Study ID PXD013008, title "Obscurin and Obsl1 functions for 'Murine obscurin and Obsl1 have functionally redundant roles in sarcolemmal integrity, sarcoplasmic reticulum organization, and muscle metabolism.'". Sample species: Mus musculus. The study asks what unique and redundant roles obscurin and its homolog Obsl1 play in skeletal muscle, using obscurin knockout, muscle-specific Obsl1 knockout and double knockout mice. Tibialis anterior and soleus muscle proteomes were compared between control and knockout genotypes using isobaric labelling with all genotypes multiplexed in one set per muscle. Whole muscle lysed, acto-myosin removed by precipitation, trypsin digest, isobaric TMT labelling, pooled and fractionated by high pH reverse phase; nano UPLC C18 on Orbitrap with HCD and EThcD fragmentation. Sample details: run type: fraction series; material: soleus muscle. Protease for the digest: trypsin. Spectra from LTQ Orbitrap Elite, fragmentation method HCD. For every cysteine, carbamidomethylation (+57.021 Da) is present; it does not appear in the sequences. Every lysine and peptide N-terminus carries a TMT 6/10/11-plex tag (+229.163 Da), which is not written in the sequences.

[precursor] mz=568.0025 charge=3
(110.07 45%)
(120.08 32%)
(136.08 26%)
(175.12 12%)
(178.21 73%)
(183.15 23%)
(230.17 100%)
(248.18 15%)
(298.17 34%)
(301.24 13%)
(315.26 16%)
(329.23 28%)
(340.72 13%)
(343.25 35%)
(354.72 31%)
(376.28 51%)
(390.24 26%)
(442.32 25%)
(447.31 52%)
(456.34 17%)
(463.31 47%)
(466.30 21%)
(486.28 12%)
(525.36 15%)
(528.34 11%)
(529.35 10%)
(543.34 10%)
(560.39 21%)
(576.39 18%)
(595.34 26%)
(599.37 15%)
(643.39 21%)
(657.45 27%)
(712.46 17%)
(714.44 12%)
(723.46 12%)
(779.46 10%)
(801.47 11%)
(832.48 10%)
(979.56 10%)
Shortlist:
1. VHELAAEFISK (prob. 99%)
PTMs: only the fixed ones | Elemental formula: C73[13C]8H130N16[15N]2O21 | Precursor error: -0.6 ppm | Share of listed intensity explained: 48% | Cleavages seen: 8 of 10 | From protein: Titin (Ttn, A2ASS6) | Location: 14336-14346 | Order not shown by the fragments: V1-H2, A6-E7
Peak assignments:
ion	m/z
y1	376.28
y2	463.31
y3	576.39
y4	723.46
b2	466.30
b3	595.34
b3^2+	298.17
b4^2+	354.72
b5	779.46
b5^2+	390.24
b6-H2O	832.48
a1	301.24
immonium H	110.07
immonium F	120.08
tag ion	230.17